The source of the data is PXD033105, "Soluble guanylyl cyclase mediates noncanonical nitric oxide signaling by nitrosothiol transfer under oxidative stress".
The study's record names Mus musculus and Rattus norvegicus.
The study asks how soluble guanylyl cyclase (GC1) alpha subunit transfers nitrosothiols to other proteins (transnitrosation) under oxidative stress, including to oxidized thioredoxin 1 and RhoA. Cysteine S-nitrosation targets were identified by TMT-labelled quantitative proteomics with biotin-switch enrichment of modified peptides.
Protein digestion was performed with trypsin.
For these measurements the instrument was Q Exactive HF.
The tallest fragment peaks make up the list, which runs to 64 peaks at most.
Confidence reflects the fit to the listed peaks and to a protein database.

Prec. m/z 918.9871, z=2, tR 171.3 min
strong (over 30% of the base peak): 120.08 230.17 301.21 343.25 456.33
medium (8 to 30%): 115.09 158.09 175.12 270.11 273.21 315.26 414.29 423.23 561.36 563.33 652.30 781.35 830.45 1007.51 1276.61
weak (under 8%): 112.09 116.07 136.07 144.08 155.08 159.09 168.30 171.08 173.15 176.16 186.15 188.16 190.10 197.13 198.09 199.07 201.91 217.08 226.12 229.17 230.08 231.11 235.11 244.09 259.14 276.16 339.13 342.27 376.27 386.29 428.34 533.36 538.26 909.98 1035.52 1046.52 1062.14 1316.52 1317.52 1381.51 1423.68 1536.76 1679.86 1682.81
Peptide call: [+229.1629]-ALFPGDSEIDQLFR (confidence 99%)
PTMs: a TMT 6/10/11-plex tag on the N-terminus | Molecular formula: C81[13C]4H130N19[15N]O25 | Theoretical neutral mass: 1835.9621 Da | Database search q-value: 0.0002 | Precursor neutral mass: 1835.960 Da | Order not fixed by the main ion series: P4-D6, S7-E8, I9-D10, Q11-F13
Ions assigned: 175.12 (y1 +R); 563.33 (y4 +QLF); 1007.51 (y8); 1276.61 (y11 +PGD); 1423.68 (y12 +F); 1536.76 (y13 +L); 301.21 (b1 +[+229.1629]-A); 414.29 (b2 +L); 561.36 (b3 +F); 830.45 (b6 +PGD); 1046.52 (b8 +SE); 158.09 (y1-NH3); 273.21 (a1); 386.29 (a2); 533.36 (a3); 909.98 (p-H2O^2); 270.11 (int. PGD); 112.09 (imm R-NH3); 120.08 (imm F); 230.17 (whole tag)